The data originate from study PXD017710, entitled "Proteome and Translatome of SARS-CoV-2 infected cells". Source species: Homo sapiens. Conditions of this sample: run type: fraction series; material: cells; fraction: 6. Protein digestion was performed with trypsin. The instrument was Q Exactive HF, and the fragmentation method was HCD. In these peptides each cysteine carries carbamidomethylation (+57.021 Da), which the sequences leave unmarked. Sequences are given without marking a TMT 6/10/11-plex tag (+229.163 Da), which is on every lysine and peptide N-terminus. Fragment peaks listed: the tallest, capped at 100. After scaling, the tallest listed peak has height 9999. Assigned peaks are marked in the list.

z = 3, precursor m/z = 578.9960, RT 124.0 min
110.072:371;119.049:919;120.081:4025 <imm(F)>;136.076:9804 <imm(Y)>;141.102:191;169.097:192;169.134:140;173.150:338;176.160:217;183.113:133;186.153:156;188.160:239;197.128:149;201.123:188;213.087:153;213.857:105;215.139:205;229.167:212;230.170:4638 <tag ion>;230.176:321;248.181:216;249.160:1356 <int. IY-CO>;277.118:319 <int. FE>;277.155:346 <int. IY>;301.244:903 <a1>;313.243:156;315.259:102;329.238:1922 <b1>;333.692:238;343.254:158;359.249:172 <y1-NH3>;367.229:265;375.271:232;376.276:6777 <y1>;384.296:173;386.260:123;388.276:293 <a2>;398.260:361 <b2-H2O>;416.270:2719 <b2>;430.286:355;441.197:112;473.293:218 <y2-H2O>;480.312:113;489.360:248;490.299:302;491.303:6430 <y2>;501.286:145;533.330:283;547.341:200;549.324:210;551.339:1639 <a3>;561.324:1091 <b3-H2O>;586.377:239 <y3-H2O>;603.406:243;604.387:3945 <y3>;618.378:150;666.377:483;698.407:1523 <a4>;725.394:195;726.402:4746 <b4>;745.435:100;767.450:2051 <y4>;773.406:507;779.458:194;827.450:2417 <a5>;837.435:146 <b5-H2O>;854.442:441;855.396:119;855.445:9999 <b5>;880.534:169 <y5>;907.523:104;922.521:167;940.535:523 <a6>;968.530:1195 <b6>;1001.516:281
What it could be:
- VSYFEIYLDK, probability 0.99
Monoisotopic mass: 1733.9646 Da | Precursor error: +0.9 ppm | Intensity explained: 87% | Bond coverage: 8 of 9 | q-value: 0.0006 | Order not shown by the fragments: Y3-F4